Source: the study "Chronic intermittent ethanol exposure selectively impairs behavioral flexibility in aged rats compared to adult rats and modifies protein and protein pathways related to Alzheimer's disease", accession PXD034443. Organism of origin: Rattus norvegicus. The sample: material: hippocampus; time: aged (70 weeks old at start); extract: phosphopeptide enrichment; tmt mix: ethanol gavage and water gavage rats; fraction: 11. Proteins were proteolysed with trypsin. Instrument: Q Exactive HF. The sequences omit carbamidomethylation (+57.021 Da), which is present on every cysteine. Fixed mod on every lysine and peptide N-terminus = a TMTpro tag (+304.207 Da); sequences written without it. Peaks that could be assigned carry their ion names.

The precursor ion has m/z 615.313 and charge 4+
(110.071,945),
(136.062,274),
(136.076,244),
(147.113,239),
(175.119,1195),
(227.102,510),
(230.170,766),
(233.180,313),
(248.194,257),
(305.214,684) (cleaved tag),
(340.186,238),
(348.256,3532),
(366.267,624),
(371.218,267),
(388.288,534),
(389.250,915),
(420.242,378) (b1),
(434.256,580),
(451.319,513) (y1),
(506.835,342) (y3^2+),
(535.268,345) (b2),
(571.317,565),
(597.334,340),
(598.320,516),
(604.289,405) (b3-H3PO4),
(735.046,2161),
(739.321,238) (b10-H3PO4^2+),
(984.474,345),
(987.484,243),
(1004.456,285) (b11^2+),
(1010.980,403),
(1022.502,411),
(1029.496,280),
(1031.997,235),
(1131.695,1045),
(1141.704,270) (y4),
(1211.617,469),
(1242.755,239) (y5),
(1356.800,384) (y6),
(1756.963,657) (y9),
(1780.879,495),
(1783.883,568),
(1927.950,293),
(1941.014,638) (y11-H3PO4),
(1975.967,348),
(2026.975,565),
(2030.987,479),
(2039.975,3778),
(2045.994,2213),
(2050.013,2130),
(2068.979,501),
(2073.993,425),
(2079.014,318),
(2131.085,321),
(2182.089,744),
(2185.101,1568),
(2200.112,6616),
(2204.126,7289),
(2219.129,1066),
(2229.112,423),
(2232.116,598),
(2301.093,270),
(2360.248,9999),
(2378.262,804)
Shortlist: {"DDS[+79.9663]ERDNTEEKK": 0.90}
Formula: C80[13C]21H168N21[15N]6O40P | Monoisotopic mass: 2457.2206 Da | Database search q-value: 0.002 | Source protein: WW domain-binding protein 11 (Wbp11, Q5PQQ2) | Position in protein: 292-303